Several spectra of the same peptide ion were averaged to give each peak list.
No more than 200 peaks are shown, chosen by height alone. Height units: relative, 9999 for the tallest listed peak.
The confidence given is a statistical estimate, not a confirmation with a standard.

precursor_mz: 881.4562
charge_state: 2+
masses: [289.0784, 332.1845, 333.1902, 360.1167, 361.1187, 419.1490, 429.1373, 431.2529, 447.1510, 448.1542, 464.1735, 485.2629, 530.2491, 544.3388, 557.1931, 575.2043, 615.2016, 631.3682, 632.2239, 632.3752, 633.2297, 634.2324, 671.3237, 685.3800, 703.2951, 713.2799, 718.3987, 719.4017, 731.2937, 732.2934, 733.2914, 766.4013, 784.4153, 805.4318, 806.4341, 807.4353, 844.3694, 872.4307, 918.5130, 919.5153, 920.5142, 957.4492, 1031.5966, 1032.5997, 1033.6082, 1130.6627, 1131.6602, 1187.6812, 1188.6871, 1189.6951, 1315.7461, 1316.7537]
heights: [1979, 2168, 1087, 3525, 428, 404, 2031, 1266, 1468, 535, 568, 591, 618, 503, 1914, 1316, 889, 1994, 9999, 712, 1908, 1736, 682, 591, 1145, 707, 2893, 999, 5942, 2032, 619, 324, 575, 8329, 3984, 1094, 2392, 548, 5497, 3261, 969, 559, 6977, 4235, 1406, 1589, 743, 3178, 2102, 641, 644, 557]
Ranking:
1. [Acetyl]-MDASQGVLLSSSLVGGAK, probability 99%
Formula: C74H128N20O27S
Calculated monoisotopic mass: 1760.8979 Da
Order not shown by the fragments: M1-D2, G15-K18
Ions assigned:
* 289.0784 = b2
* 332.1845 = y4
* 333.1902 = y4 M+1
* 360.1167 = b3
* 361.1187 = b3 M+1
* 419.1490 = a4
* 429.1373 = b4-18
* 431.2529 = y5
* 447.1510 = b4
* 448.1542 = b4 M+1
* 544.3388 = y6
* 557.1931 = b5-18
* 575.2043 = b5
* 615.2016 = b6-17
* 631.3682 = y7
* 632.2239 = b6
* 632.3752 = y7 M+1
* 633.2297 = b6 M+1
* 703.2951 = a7
* 713.2799 = b7-18
* 718.3987 = y8
* 719.4017 = y8 M+1
* 731.2937 = b7
* 732.2934 = b7 M+1
* 733.2914 = b7 M+2
* 805.4318 = y9
* 806.4341 = y9 M+1
* 807.4353 = y9 M+2
* 844.3694 = b8
* 872.4307 = precursor-18^2
* 918.5130 = y10
* 919.5153 = y10 M+1
* 920.5142 = y10 M+2
* 957.4492 = b9
* 1031.5966 = y11
* 1032.5997 = y11 M+1
* 1033.6082 = y11 M+2
* 1130.6627 = y12
* 1131.6602 = y12 M+1
* 1187.6812 = y13
* 1188.6871 = y13 M+1
* 1189.6951 = y13 M+2
* 1315.7461 = y14
* 1316.7537 = y14 M+1

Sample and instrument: Sample species: Zea mays. MS/MS fragmentation: CID.